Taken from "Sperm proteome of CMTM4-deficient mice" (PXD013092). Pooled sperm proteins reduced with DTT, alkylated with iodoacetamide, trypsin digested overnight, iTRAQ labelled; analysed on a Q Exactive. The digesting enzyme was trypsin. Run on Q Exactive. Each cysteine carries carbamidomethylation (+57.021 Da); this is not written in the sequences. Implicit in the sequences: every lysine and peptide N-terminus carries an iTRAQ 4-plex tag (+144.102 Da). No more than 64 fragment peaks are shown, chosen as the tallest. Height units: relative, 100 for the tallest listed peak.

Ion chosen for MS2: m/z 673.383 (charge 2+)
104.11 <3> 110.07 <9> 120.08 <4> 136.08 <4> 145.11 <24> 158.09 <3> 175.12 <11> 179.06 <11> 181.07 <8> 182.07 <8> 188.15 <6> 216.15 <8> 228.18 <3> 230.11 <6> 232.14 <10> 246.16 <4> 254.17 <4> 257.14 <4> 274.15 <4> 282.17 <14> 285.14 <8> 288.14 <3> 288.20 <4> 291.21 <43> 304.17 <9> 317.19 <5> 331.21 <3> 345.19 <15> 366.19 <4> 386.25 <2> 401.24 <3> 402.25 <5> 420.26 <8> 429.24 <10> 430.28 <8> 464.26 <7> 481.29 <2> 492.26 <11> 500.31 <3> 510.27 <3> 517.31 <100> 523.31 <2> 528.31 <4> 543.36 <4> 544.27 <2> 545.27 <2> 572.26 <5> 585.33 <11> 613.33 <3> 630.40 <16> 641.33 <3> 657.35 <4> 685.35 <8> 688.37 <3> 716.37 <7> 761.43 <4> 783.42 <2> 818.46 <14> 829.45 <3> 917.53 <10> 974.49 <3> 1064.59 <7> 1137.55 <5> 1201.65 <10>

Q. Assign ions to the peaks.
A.
  291.21 y1+
  420.26 y2+
  517.31 y3+
  630.40 y4+
  761.43 y5+
  818.46 y6+
  917.53 y7+
  1064.59 y8+
  282.17 b1+
  429.24 b2+
  528.31 b3+
  585.33 b4+
  716.37 b5+
  829.45 b6+
  402.25 y2-H2O+
  254.17 a1+
  401.24 a2+
  500.31 a3+
  688.37 a5+
  288.14 internal VGM
  304.17 internal FVG
  110.07 H immonium
  120.08 F immonium
  145.11 intact tag

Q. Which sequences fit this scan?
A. HFVGMLPEK
Assignment confidence: very strong
Runners-up: nothing close

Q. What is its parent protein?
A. Destrin (Dstn, Q9R0P5), residues 70 to 78.

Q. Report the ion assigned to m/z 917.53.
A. The signal at m/z 917.53 corresponds to y7+, namely the last 7 residues (VGMLPEK), charge 1+.

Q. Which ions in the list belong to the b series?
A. b1, b2, b3, b4, b5 and b6.

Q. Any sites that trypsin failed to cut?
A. It has none.